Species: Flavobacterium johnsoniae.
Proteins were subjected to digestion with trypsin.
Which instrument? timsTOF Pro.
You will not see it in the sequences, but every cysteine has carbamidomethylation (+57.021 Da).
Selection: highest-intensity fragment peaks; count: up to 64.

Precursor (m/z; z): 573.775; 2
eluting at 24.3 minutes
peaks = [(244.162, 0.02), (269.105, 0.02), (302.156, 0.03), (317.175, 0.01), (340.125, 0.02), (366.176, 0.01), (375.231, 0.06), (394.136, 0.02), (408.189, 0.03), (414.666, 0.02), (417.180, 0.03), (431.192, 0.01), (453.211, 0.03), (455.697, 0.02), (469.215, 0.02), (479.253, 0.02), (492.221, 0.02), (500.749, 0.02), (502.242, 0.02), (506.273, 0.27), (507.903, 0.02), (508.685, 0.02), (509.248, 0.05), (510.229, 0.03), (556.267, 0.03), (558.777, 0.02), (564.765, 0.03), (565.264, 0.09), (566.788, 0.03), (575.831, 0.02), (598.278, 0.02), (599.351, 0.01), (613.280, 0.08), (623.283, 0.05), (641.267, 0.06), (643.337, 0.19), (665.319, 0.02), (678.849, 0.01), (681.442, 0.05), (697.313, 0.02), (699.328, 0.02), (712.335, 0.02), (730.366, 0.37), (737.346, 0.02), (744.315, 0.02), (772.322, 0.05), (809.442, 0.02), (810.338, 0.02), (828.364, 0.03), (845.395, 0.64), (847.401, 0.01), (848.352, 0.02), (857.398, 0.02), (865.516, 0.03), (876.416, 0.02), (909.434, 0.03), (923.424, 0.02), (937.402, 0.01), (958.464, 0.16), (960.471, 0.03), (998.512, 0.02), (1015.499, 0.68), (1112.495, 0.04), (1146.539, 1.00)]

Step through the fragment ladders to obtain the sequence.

Precursor m/z 573.775 at 2+ works out to 1145.535 Da neutral mass.

Reading the y ions from the C-terminus, with water plus a proton (19.018) as the start:
y? 375.231: +356.213 = an unresolved gap
y? 506.273: +131.042 = M
y? 643.337: +137.064 = H
y? 730.366: +87.029 = S
y? 845.395: +115.029 = D
y? 958.464: +113.069 = L/I
y? 1015.499: +57.035 = G
The whole peptide (MH+) lies 131.04 above the last y ion, matching M

b series, reading in from the N-terminus, initial value a proton (1.007):
b? 302.156: +301.149 = an unresolved gap
b? 417.180: +115.024 = D
b? 641.267: +224.087 = maybe H + S; order not shown
b? 772.322: +131.055 = M
What is left from the last b ion to MH+ less water: 356.21 = an unresolved gap

Sequence with mass gaps: MGLDSHM{356.213}. Read L as L or I.

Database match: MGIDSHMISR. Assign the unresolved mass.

The gap of 356.213 is ISR, calculated 356.217.
The whole peptide comes to 1145.532 Da, against 1145.535 measured.

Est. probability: 99%
Fragment ions: 1146.539 -> precursor, 1015.499 -> y9, 845.395 -> y7, 730.366 -> y6, 506.273 -> y4, 643.337 -> y5, 958.464 -> y8, 565.264 -> precursor-17^2, 613.280 -> a6, 375.231 -> y3, 641.267 -> b6, 772.322 -> b7, 453.211 -> IDSH internal, 302.156 -> b3, 828.364 -> y7-17, 417.180 -> b4, 564.765 -> precursor-18^2, 744.315 -> a7, 340.125 -> DSH internal, 269.105 -> HM internal